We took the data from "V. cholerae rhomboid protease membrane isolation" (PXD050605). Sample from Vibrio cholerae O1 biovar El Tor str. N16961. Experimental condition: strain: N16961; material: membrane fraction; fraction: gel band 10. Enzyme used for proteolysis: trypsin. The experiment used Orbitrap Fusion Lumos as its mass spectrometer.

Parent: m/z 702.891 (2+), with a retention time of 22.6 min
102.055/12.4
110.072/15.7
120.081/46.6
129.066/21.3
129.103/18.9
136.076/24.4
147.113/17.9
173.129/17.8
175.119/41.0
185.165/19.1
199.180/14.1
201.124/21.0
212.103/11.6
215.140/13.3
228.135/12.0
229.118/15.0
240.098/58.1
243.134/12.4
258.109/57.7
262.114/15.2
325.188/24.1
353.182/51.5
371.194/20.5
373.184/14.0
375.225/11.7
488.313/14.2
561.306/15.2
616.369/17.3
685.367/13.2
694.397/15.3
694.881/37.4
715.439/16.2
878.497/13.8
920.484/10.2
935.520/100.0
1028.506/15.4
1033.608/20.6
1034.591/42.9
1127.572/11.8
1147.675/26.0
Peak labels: 147.113 (y1), 375.225 (y3), 488.313 (y4), 616.369 (y5), 715.439 (y6), 878.497 (y7), 935.520 (y8), 1034.591 (y9), 1147.675 (y10), 258.109 (b2), 371.194 (b3), 129.103 (y1-18), 240.098 (b2-18), 353.182 (b3-18), 102.055 (a1), 201.124 (internal LD-28), 228.135 (internal VQ), 229.118 (internal LD), 136.076 (imm. Y)
Peptide call: EQLVGYVQLLDK
Assignment confidence: 0.99
Other possibilities: n/a
Mods: none
Matched intensity: 58%
Backbone bonds with an ion: 9 of 11
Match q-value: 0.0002
Observed mass: 1403.767 Da
Order taken from the database: E1-Q2, L10-D11